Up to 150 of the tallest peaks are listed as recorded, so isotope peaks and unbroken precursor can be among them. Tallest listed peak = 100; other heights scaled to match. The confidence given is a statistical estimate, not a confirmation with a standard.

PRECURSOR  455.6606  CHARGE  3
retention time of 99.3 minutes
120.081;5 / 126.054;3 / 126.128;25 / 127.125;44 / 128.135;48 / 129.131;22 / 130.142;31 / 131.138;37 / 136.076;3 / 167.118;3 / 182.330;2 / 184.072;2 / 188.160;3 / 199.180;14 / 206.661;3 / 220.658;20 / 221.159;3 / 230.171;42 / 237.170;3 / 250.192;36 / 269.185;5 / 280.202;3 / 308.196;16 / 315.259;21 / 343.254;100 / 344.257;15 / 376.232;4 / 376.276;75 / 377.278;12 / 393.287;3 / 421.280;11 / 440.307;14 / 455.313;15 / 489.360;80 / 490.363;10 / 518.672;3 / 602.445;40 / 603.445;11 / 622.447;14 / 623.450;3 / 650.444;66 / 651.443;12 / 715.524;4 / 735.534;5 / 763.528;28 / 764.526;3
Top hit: [TMT6plex]-LPPLILLK[TMT6plex]
Confidence in the match: secure, 99%
Formula: C62[13C]8H123N11[15N]2O13; Theoretical neutral mass: 1363.9572 Da; Precursor error: +2.0 ppm; Bonds covered: 6 of 7; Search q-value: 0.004; Measured neutral mass: 1363.960 Da; Order not fixed by the main ion series: P3-L4
What each peak is: 126.13 -> reporter ion, 127.13 -> reporter ion, 128.14 -> reporter ion, 129.13 -> reporter ion, 130.14 -> reporter ion, 131.14 -> reporter ion, 230.17 -> cleaved tag, 308.20 -> PPL internal, 315.26 -> a1, 343.25 -> b1, 344.26 -> b1 iso1, 376.28 -> y1, 377.28 -> y1 iso1, 421.28 -> PPLI internal, 440.31 -> b2, 489.36 -> y2, 490.36 -> y2 iso1, 602.45 -> y3, 603.45 -> y3 iso1, 622.45 -> a4, 623.45 -> a4 iso1, 650.44 -> b4, 651.44 -> b4 iso1, 715.52 -> y4, 735.53 -> a5, 763.53 -> b5, 764.53 -> b5 iso1

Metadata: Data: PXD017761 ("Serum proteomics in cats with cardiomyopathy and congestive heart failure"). Organism: Felis catus. Sample conditions: material: serum. Enzyme: trypsin. Recorded on Q Exactive.